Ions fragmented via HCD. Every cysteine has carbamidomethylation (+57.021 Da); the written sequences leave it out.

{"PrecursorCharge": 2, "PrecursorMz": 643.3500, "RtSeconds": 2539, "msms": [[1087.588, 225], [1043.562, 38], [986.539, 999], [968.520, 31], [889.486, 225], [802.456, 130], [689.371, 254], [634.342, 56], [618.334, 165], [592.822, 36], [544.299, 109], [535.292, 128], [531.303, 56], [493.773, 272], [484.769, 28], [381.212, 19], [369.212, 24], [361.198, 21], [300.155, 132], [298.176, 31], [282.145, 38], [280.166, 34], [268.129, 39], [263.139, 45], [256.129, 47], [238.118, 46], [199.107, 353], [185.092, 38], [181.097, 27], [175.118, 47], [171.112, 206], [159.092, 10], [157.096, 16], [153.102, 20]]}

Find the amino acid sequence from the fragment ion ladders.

The precursor at m/z 643.3500 with charge 2+ has a neutral mass of 1284.685 Da.

Reading the y ions from the C-terminus, with water plus a proton (19.018) as the start:
y1 175.118: +156.100 = R
y2 361.198: +186.080 = W
y4 531.303: +170.105 = possibly A + V, or G + L/I
y5 618.334: +87.031 = S
y6 689.371: +71.037 = A
y7 802.456: +113.085 = L/I
y8 889.486: +87.030 = S
y9 986.539: +97.053 = P
y10 1087.588: +101.049 = T
From the last y ion up to MH+: 198.10 = possibly P + T

From the N-terminus, the b series, with one proton (1.007) as its origin:
b2 199.107: +198.100 = possibly P + T
b3 300.155: +101.048 = T

Together the steps give <gap 198.100>TPSLAS<gap 170.105>WR, with each open stretch written as its mass. L is written for L/I.

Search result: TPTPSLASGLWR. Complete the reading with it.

198.100 = TP (calculated 198.100)
170.105 = GL (calculated 170.106)
Peptide mass: 1284.683 Da (calculated).

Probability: 0.99
Fragment annotation:
157.096 → int(PS-CO)
159.092 → immonium W
171.112 → a2
175.118 → y1
181.097 → b2-H2O
185.092 → int(PS)
199.107 → b2
280.166 → int(PSL-H2O)
282.145 → b3-H2O
298.176 → int(PSL)
300.155 → b3
361.198 → y2
369.212 → int(PSLA)
484.769 → y9-H2O++
493.773 → y9++
531.303 → y4
535.292 → y10-H2O++
544.299 → y10++
592.822 → y11++
618.334 → y5
634.342 → p-H2O++
689.371 → y6
802.456 → y7
889.486 → y8
968.520 → y9-H2O
986.539 → y9
1087.588 → y10